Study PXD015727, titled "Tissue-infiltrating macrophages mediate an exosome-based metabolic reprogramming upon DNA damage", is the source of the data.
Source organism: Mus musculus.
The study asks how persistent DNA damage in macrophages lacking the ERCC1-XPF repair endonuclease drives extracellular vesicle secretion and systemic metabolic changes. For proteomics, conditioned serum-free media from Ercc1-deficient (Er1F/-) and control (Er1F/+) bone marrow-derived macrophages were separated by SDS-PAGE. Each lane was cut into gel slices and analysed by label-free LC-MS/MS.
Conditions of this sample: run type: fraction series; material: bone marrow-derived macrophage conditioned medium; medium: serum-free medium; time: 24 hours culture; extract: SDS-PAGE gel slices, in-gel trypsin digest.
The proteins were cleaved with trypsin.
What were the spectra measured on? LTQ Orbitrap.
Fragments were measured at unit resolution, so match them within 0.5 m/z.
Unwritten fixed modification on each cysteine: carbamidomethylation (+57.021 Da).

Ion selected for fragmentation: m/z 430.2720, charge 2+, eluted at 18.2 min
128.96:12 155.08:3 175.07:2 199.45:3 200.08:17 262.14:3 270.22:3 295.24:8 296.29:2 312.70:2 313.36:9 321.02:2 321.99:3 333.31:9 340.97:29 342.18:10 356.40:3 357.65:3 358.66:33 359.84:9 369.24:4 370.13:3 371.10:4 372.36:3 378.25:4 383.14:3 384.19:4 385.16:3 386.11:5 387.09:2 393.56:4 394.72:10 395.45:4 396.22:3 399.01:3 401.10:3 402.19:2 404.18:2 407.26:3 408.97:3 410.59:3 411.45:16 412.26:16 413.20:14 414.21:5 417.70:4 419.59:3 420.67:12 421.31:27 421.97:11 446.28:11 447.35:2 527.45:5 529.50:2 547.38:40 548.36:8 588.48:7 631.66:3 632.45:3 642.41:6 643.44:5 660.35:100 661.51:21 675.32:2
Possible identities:
* AKLTLASR | 99%
Calculated monoisotopic mass: 858.5287 Da; Intensity explained: 49%; Backbone bonds with an ion: 7 of 7; Protein: Xanthine dehydrogenase/oxidase (Xdh, Q00519); Neutral mass: 858.529 Da; Stretches of unproven order: none
Matched peaks: 175.07 (y1+) | 200.08 (b2+) | 262.14 (y2+) | 295.24 (b3-H2O+) | 313.36 (b3+) | 333.31 (y3+) | 394.72 (y7++) | 421.31 (parent-H2O++) | 446.28 (y4+) | 447.35 (y4+ isotope) | 527.45 (b5+) | 547.38 (y5+) | 548.36 (y5+ isotope) | 642.41 (y6-H2O+) | 660.35 (y6+) | 661.51 (y6+ isotope)